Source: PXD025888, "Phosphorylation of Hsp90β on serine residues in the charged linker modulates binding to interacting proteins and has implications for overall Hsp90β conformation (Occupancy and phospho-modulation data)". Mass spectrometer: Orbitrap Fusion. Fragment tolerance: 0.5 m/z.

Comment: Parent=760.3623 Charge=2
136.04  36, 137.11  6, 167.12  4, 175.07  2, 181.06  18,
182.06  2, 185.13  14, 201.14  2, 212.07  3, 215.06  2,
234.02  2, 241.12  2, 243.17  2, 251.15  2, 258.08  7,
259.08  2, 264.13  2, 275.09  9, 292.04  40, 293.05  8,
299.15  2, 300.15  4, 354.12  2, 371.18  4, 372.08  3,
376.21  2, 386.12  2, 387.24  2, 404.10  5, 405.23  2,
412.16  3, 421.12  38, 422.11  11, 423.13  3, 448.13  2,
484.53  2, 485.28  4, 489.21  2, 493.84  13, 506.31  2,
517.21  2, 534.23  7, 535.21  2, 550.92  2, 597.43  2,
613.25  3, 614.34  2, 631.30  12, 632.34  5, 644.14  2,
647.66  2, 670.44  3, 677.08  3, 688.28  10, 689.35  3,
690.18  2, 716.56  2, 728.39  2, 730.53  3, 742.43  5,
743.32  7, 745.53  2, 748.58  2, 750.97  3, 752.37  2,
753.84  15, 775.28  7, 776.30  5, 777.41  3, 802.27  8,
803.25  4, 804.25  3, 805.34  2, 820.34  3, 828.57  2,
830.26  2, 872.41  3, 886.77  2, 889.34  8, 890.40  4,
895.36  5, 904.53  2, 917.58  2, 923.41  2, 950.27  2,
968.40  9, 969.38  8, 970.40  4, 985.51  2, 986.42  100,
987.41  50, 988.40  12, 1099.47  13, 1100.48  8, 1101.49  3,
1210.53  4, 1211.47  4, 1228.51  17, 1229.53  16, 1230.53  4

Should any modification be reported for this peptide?
Yes, the peptide carries a heavy SILAC label on R13.

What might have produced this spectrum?
YQELPNSGPPHDR[Label:13C(6)15N(4)] [secure]

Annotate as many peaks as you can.
y1-H2O 167.12, y1 185.13, a2 264.13, b2-NH3 275.09, b2 292.04, y2 300.15, b3-NH3 404.10, b3 421.12, b3 isotope 422.11, y9^2 493.84, a4 506.31, y5 or b5 631.30, y6 688.28, y6 isotope 689.35, y7 775.28, y7 isotope 776.30, b9-H2O or y9-H2O 968.40, y9 986.42, y9 isotope 987.41, y10 1099.47, y10 isotope 1100.48, y11-H2O 1210.53, y11 1228.51, y11 isotope 1229.53

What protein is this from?
Interferon-induced, double-stranded RNA-activated protein kinase (EIF2AK2, P19525), residues 27 to 39.